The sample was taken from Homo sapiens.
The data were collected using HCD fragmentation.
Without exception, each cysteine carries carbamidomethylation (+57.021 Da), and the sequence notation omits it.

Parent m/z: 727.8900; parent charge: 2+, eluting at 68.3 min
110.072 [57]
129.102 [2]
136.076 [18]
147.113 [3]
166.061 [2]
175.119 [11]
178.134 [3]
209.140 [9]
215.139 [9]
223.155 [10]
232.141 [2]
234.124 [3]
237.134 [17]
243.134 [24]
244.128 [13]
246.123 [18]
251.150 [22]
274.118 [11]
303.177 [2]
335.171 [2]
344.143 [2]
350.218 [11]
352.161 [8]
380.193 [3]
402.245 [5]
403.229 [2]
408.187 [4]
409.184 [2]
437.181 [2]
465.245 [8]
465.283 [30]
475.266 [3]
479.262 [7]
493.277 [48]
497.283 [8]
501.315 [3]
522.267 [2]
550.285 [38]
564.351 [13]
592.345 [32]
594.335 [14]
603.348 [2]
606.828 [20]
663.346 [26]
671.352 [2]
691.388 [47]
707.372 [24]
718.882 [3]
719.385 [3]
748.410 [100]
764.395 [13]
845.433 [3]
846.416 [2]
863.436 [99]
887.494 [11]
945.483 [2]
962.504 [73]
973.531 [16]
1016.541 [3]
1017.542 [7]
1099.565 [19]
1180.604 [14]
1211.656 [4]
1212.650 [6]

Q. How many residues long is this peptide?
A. 13 amino acid residues.

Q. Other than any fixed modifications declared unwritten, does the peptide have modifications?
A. No.

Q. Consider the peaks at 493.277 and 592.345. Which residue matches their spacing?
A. Difference 99.068, in line with valine (V) (residue mass 99.068).

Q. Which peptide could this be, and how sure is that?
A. LELHVDGPPPRPQ
Chance of being right: 99%

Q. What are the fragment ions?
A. 110.07: Imm-H, 209.14: HV-CO internal, 215.14: a2+, 223.16: LH-CO internal, 237.13: HV internal, 243.13: b2+, 244.13: y2+, 251.15: LH internal, 350.22: LHV internal, 352.16: HVD internal, 380.19: ELH internal, 409.18: HVDG internal, 465.25: LHVD internal, 465.28: a4+, 475.27: b4-H2O+, 479.26: ELHV internal, 493.28: b4+, 497.28: y4+, 550.29: y10++, 564.35: a5+, 592.35: b5+, 594.34: y5+, 606.83: y11++, 671.35: y12++, 691.39: y6+, 707.37: b6+, 718.88: precursor-H2O++, 719.39: precursor-H2O++ M+1, 748.41: y7+, 764.40: b7+, 845.43: y8-H2O+, 846.42: y8-NH3+, 863.44: y8+, 945.48: y9-NH3+, 962.50: y9+, 1099.57: y10+, 1211.66: b11+, 1212.65: y11+

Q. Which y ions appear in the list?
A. y2, y4, y5, y6, y7, y8, y9, y10, y11 and y12.

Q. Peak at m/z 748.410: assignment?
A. m/z 748.410 corresponds to y7+, i.e. the last 7 residues (GPPPRPQ), charge 1+.

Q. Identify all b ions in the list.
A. b2, b4, b5, b6, b7 and b11.